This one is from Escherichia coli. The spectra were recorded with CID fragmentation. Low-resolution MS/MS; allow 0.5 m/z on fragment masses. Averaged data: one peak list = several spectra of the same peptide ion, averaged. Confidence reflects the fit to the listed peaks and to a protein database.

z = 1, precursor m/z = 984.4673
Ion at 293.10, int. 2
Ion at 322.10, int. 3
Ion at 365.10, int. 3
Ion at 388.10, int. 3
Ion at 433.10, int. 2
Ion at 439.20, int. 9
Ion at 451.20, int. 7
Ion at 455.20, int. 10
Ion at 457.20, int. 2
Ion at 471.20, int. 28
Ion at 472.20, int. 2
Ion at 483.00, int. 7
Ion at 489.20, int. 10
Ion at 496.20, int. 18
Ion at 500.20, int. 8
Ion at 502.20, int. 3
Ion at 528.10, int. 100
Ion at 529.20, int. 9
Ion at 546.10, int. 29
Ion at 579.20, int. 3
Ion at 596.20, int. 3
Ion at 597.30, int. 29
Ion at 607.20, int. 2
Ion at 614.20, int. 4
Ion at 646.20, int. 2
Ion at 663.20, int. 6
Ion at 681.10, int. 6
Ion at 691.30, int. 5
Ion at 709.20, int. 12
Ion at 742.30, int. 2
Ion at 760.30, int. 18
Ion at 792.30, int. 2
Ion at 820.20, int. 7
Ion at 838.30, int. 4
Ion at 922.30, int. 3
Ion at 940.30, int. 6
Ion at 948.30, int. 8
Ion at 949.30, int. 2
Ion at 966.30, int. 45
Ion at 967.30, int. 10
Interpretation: Q(-17.03)LYTGYEK 99%
Molecular formula: C46H65N9O15 | Matched intensity: 72% | Cleavages seen: 5 of 7 | Protein: Citrate synthase (gltA, P0ABH7) | Position in protein: 411-418
Fragment assignments: y3 = 439.20, y4 = 496.20, y5 = 597.30, y6 = 760.30, b4 = 489.20, b5 = 546.10, b6 = 709.20, b4-H2O = 471.20, b5-H2O = 528.10, b6-H2O = 691.30, prec-H2O = 966.30, b5-H2O iso1 = 529.20